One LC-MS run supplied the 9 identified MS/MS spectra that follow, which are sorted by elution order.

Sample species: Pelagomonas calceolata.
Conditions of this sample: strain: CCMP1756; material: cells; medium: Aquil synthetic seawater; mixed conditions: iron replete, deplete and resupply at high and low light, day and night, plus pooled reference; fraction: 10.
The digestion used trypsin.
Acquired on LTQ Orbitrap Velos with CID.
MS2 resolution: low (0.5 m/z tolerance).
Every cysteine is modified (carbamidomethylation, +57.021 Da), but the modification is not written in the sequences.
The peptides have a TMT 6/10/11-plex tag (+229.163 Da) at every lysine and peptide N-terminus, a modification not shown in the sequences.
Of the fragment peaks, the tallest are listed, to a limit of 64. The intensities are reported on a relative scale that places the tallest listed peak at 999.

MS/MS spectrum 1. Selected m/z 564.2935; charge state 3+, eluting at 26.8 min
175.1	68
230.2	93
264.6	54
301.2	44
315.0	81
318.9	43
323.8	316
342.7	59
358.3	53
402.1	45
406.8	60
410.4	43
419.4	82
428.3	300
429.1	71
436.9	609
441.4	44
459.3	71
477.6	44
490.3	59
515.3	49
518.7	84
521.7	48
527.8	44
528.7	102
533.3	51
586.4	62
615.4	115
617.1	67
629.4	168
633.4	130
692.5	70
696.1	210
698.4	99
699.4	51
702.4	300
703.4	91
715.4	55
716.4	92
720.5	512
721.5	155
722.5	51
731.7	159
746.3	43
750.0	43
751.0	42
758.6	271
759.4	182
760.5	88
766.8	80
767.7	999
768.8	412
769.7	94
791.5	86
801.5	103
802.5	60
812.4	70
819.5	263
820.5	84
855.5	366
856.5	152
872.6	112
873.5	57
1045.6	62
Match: AGTSSSVPENSNRR (prob. 99%)
Modified residues: only the fixed ones
Chemical formula: C64[13C]4H116N23[15N]O26
Precursor mass error: -0.6 ppm
Intensity explained: 41%
Stretches of unproven order: P8-E9, N10-R13
Assigned peaks:
175.1	y1
323.8	y5^2+
872.6	y7
436.9	y7^2+
617.1	y11^2+
696.1	y13^2+
301.2	b1
358.3	b2
459.3	b3
633.4	b5
720.5	b6
819.5	b7
410.4	b7^2+
1045.6	b9
629.4	y5-NH3
702.4	b6-H2O
801.5	b7-H2O
703.4	b6-H2O isotope
721.5	b6 isotope
802.5	b7-H2O isotope
820.5	b7 isotope
873.5	y7 isotope

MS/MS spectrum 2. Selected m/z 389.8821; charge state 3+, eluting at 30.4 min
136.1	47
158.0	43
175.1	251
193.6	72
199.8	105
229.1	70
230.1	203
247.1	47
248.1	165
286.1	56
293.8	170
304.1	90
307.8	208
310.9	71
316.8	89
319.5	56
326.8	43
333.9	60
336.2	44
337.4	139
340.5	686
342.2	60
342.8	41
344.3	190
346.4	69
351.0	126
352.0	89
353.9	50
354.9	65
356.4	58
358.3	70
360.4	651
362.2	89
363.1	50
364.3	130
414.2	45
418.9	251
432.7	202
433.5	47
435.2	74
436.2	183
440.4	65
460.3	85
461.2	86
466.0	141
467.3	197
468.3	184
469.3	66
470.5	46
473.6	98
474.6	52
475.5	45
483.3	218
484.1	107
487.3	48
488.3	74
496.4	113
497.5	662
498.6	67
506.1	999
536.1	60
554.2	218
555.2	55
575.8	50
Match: RVESYER (prob. 99%)
Modified residues: only the fixed ones
Chemical formula: C47[13C]4H83N14[15N]O16
Precursor mass error: -0.2 ppm
Intensity explained: 21%
Stretches of unproven order: R1-E3
Assigned peaks:
175.1	y1
304.1	y2
467.3	y3
554.2	y4
307.8	b3^2+
432.7	b5^2+
497.5	b6^2+
136.1	imm(Y)
555.2	y4 isotope

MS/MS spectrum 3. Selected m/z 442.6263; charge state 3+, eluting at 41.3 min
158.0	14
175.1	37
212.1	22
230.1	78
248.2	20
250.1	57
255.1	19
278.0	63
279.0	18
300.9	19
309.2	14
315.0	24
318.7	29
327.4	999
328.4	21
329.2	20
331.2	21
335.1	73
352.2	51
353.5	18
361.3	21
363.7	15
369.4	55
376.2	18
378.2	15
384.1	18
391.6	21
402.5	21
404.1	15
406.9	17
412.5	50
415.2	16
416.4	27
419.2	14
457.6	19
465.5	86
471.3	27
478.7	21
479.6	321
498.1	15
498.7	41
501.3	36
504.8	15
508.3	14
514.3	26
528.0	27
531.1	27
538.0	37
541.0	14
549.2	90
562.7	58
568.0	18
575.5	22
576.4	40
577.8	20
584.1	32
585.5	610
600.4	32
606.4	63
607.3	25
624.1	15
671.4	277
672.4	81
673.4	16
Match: TLGVKPPR (prob. 90%)
Modified residues: only the fixed ones
Chemical formula: C55[13C]8H110N14[15N]2O14
Precursor mass error: -1.9 ppm
Intensity explained: 12%
Stretches of unproven order: L2-G3
Assigned peaks:
175.1	y1
331.2	b1
501.3	b3
600.4	b4
479.6	b5^2+
576.4	b7^2+

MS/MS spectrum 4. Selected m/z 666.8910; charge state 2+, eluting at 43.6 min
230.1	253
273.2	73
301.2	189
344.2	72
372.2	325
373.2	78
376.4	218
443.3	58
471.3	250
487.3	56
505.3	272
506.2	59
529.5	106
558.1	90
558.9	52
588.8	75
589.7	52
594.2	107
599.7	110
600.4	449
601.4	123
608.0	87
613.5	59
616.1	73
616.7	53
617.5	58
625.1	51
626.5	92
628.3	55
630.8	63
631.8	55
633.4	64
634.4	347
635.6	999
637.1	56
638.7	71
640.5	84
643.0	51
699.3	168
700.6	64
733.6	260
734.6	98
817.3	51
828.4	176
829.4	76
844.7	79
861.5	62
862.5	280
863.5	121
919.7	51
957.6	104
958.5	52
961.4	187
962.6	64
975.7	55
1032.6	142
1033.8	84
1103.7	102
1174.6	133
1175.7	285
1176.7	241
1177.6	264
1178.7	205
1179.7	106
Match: AAVEVEEK (prob. 99%)
Modified residues: only the fixed ones
Chemical formula: C53[13C]8H103N11[15N]2O19
Precursor mass error: -2.1 ppm
Intensity explained: 45%
Stretches of unproven order: none
Assigned peaks:
376.4	y1
505.3	y2
634.4	y3
862.5	y5
961.4	y6
1032.6	y7
301.2	b1
372.2	b2
471.3	b3
600.4	b4
699.3	b5
828.4	b6
957.6	b7
487.3	y2-H2O
273.2	a1
344.2	a2
443.3	a3
373.2	b2 isotope
506.2	y2 isotope
601.4	b4 isotope
829.4	b6 isotope
863.5	y5 isotope
958.5	b7 isotope
962.6	y6 isotope
1033.8	y7 isotope

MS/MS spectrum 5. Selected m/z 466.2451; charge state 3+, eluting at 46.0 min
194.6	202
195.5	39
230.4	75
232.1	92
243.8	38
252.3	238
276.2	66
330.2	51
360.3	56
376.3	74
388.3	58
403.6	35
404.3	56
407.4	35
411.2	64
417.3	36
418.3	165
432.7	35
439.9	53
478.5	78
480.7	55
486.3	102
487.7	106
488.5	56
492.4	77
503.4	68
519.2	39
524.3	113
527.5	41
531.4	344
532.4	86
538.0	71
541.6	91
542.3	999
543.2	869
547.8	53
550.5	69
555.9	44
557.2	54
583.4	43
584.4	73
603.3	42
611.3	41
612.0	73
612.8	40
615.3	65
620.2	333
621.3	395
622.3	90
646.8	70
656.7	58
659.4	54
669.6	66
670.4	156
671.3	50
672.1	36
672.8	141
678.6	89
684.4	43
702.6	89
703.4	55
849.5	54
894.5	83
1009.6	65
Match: GMIFSEDRGR (prob. 99%)
Modified residues: only the fixed ones
Chemical formula: C56[13C]4H98N17[15N]O18S
Precursor mass error: +0.2 ppm
Intensity explained: 24%
Stretches of unproven order: S5-E6
Assigned peaks:
232.1	y2
388.3	y3
194.6	y3^2+
252.3	y4^2+
360.3	y6^2+
555.9	y9^2+
418.3	b2
531.4	b3
678.6	b4
894.5	b6
1009.6	b7
583.4	b8^2+
612.0	b9^2+
486.3	y4-NH3
532.4	b3 isotope

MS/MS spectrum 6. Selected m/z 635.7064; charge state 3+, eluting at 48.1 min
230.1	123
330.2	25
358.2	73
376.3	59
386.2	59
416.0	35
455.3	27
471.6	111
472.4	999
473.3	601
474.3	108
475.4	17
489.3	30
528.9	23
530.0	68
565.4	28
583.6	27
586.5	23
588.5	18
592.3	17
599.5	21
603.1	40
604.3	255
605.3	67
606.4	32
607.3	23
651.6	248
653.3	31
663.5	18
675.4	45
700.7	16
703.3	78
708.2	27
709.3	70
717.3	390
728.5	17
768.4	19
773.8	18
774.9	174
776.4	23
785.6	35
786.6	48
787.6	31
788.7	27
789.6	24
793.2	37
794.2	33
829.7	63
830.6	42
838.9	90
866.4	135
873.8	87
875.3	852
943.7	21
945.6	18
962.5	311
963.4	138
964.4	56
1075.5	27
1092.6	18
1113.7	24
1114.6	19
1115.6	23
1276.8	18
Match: QMDATADLKPK (prob. 99%)
Modified residues: only the fixed ones
Chemical formula: C75[13C]12H148N17[15N]3O24S
Precursor mass error: -1.9 ppm
Intensity explained: 47%
Stretches of unproven order: A6-D7
Assigned peaks:
376.3	y1
943.7	y4
472.4	y4^2+
565.4	y6^2+
651.6	y8^2+
774.9	y10^2+
358.2	b1
489.3	b2
604.3	b3
675.4	b4
776.4	b5
962.5	b7
1075.5	b8
717.3	b9^2+
455.3	y2-H2O
330.2	a1
605.3	b3 isotope
963.4	b7 isotope

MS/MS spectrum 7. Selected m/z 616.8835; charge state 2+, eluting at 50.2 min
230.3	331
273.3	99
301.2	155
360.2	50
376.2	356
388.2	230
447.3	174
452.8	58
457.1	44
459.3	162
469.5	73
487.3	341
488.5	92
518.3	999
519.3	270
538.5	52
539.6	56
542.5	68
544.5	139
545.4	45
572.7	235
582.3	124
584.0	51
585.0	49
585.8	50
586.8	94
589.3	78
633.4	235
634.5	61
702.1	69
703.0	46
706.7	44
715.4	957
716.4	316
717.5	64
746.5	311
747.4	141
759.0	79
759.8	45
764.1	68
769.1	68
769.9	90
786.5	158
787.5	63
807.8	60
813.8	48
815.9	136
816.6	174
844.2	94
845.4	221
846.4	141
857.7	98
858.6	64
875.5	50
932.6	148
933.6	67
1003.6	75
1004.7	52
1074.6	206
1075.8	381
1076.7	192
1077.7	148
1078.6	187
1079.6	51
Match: ASVLDAAK (prob. 99%)
Modified residues: only the fixed ones
Chemical formula: C49[13C]8H99N11[15N]2O16
Precursor mass error: -1.4 ppm
Intensity explained: 59%
Stretches of unproven order: none
Assigned peaks:
376.2	y1
447.3	y2
518.3	y3
633.4	y4
746.5	y5
845.4	y6
932.6	y7
301.2	b1
388.2	b2
487.3	b3
715.4	b5
786.5	b6
582.3	b4-H2O
273.3	a1
360.2	a2
459.3	a3
488.5	b3 isotope
519.3	y3 isotope
634.5	y4 isotope
716.4	b5 isotope
747.4	y5 isotope
787.5	b6 isotope
846.4	y6 isotope
933.6	y7 isotope

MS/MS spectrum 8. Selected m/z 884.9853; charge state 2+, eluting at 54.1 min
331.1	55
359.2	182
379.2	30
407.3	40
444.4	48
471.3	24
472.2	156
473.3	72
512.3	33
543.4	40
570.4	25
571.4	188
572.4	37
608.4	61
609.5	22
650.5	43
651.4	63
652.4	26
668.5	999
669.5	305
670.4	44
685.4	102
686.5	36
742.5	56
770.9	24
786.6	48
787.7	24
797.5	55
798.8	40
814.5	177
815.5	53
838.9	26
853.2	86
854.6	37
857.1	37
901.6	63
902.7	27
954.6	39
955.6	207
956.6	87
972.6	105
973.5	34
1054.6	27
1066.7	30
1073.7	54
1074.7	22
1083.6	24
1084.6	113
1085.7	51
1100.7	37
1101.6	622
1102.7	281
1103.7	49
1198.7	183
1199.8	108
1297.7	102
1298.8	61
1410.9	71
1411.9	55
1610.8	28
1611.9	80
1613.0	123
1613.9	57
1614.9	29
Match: ELVNESAEPPLVSR (prob. 99%)
Modified residues: only the fixed ones
Chemical formula: C74[13C]4H130N19[15N]O26
Precursor mass error: -0.5 ppm
Intensity explained: 76%
Stretches of unproven order: V3-N4, P9-R14
Assigned peaks:
668.5	y6
955.6	y9
1084.6	y10
1297.7	y12
1410.9	y13
359.2	b1
472.2	b2
685.4	b4
814.5	b5
901.6	b6
972.6	b7
1101.6	b8
650.5	y6-H2O
651.4	y6-NH3
1066.7	y10-H2O
954.6	b7-H2O
1083.6	b8-H2O
444.4	a2
786.6	a5
1073.7	a8
571.4	y5 or b3
1198.7	y11 or b9
652.4	y6-NH3 isotope
669.5	y6 isotope
686.5	b4 isotope
815.5	b5 isotope
902.7	b6 isotope
956.6	y9 isotope
973.5	b7 isotope
1085.7	y10 isotope
1102.7	b8 isotope
1298.8	y12 isotope
1411.9	y13 isotope

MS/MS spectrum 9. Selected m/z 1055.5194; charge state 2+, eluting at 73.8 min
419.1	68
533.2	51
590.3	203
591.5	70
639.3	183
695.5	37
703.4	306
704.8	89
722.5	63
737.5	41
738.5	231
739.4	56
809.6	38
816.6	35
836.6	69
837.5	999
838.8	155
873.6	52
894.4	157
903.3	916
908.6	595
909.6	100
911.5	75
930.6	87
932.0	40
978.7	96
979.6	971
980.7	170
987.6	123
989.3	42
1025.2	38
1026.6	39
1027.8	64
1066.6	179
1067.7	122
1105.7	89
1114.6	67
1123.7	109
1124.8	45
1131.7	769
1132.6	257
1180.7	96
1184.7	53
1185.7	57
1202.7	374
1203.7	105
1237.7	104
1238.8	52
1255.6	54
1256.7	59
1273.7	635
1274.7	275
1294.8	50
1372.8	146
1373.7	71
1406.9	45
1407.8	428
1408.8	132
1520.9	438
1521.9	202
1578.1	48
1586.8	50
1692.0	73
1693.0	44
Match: MYDVVAASGGGGILGNLGDD (prob. 99%)
Modified residues: only the fixed ones
Chemical formula: C87[13C]4H145N22[15N]O32S
Precursor mass error: -0.4 ppm
Intensity explained: 83%
Stretches of unproven order: M1-Y2, L17-D20
Assigned peaks:
419.1	y4
533.2	y5
590.3	y6
703.4	y7
816.6	y8
873.6	y9
930.6	y10
987.6	y11
1131.7	y13
1202.7	y14
1273.7	y15
1372.8	y16
1586.8	y18
639.3	b3
738.5	b4
837.5	b5
908.6	b6
979.6	b7
1066.6	b8
1123.7	b9
1180.7	b10
1237.7	b11
1294.8	b12
1407.8	b13
1520.9	b14
1578.1	b15
1692.0	b16
1026.6	y12-H2O
1114.6	y13-NH3
1184.7	y14-H2O
1185.7	y14-NH3
1255.6	y15-H2O
1256.7	y15-NH3
1105.7	b9-H2O
809.6	a5
591.5	y6 isotope
739.4	b4 isotope
909.6	b6 isotope
980.7	b7 isotope
1067.7	b8 isotope
1124.8	b9 isotope
1132.6	y13 isotope
1203.7	y14 isotope
1238.8	b11 isotope
1274.7	y15 isotope
1373.7	y16 isotope
1408.8	b13 isotope
1521.9	b14 isotope
1693.0	b16 isotope